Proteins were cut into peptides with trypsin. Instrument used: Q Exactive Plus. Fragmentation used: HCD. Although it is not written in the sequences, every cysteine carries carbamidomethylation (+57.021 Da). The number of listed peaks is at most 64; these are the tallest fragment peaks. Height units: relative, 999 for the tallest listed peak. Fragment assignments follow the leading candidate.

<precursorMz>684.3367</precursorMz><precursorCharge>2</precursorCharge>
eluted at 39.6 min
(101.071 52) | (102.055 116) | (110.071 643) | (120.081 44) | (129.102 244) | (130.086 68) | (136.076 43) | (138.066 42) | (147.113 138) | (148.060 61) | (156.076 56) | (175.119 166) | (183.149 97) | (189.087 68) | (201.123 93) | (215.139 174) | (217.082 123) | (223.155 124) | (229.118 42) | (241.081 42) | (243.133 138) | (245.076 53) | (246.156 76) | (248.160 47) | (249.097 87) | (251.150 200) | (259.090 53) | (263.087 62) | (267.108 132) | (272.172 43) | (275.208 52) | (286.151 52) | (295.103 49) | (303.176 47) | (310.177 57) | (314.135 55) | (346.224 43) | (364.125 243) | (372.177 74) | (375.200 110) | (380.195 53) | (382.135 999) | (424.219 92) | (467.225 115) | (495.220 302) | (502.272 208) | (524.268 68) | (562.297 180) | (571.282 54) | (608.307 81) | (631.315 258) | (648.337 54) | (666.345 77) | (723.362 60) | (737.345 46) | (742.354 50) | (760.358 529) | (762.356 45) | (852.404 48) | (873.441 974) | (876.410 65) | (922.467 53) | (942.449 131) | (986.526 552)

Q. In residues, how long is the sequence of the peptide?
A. It has 11 residues.

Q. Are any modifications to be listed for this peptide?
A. Negative.

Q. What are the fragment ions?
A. {"175.119": "y1", "303.176": "y2", "502.272": "y4", "631.315": "y5", "760.358": "y6", "873.441": "y7", "986.526": "y8", "562.297": "y9(2+)", "245.076": "b2", "382.135": "b3", "495.220": "b4", "608.307": "b5", "737.345": "b6", "286.151": "y2-NH3", "742.354": "y6-H2O", "364.125": "b3-H2O", "217.082": "a2", "467.225": "a4", "215.139": "internal-LE-CO", "223.155": "internal-HL-CO", "241.081": "internal-EE-H2O", "243.133": "internal-LE", "249.097": "internal-EH-H2O", "251.150": "internal-HL", "259.090": "internal-EE", "267.108": "internal-EH", "372.177": "internal-LEE", "380.195": "internal-EHL", "101.071": "Imm-Q", "102.055": "Imm-E", "110.071": "Imm-H"}

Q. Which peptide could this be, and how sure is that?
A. DEHLLEEAQQR (confidence 90%)

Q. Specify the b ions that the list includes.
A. b2, b3, b4, b5 and b6.

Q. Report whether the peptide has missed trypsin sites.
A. It has none.

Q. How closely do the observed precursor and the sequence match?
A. From the calculated m/z, 684.3311, an error of +8.1 ppm follows.